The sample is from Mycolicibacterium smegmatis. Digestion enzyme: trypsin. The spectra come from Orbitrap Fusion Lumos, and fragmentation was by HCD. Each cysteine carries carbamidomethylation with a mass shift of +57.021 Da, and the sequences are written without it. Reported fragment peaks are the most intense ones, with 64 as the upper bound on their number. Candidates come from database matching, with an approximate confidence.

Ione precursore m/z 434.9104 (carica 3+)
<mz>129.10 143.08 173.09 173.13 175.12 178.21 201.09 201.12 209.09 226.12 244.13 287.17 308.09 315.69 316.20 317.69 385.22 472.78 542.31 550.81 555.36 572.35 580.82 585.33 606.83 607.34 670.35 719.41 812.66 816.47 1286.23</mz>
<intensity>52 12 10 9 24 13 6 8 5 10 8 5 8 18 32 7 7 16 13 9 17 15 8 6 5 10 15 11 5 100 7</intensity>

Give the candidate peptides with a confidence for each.
AATDKPFGINIR, secure

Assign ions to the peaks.
* 175.12 = y1 +R
* 572.35 = y5
* 719.41 = y6 +F
* 816.47 = y7 +P
* 472.78 = y8^2 +K
* 580.82 = y10^2 +TD
* 143.08 = b2 +AA
* 244.13 = b3 +T
* 385.22 = y3-NH3
* 607.34 = y11-H2O^2
* 226.12 = b3-H2O
* 173.09 = internal AT

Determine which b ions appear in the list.
b2 and b3.

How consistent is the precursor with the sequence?
From the calculated m/z, 434.9103, an error of +0.1 ppm follows.